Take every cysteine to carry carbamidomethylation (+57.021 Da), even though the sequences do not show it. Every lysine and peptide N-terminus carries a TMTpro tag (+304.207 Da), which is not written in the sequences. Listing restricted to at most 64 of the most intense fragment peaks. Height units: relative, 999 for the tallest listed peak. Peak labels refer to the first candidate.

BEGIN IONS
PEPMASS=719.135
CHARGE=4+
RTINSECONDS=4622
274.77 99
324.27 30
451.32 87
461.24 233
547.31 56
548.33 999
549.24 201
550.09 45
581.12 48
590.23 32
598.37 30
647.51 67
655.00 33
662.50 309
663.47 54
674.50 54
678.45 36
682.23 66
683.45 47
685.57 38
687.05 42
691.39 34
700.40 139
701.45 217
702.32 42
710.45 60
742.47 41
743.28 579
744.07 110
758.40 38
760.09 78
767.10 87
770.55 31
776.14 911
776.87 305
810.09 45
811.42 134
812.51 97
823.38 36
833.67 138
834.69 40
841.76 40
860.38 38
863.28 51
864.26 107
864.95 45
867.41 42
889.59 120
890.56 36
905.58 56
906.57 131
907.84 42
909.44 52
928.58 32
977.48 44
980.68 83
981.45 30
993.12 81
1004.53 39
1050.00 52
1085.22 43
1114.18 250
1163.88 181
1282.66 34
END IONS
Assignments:
  274.77 b2++ or y2++
  324.27 y3++
  451.32 y1+
  461.24 b1+ or b5++
  548.33 y2+ or b2+
  590.23 b7++
  647.51 y3+
  662.50 b11+++
  700.40 b12+++
  743.28 b13+++
  758.40 y4-H2O+
  776.87 y4+
  889.59 y5+
  890.56 y5+ 13C
  993.12 b11++
  1004.53 y6+
  1114.18 b13++
  1163.88 y14++ or b14++
Best hit: RSEEDEEKEEDIEVPK
Chance of being right: 0.99
Mods: only the fixed ones
Elemental formula: C104[13C]21H204N24[15N]6O45
Monoisotopic mass: 2872.5123 Da
Source protein: Endoribonuclease Dicer (DICER1, Q9UPY3)
Stretches of unproven order: R1-E7, K8-E10, V14-P15

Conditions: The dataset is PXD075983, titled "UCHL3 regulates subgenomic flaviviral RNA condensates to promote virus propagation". In terms of species, the sample is from Homo sapiens. Recorded for this sample: strain: HEK293; material: streptavidin pulldown of cell lysate; extract: biotinylated proteins (BASU proximity labelling, streptavidin enrichment); mixed conditions: ZIKV sfRNA-BoxB or control RNA motif, Zika virus or mock infection. enzyme=trypsin. Peptides were fragmented with CID and the spectra were recorded on Q Exactive HF. Fragment m/z values are accurate only to about 0.5.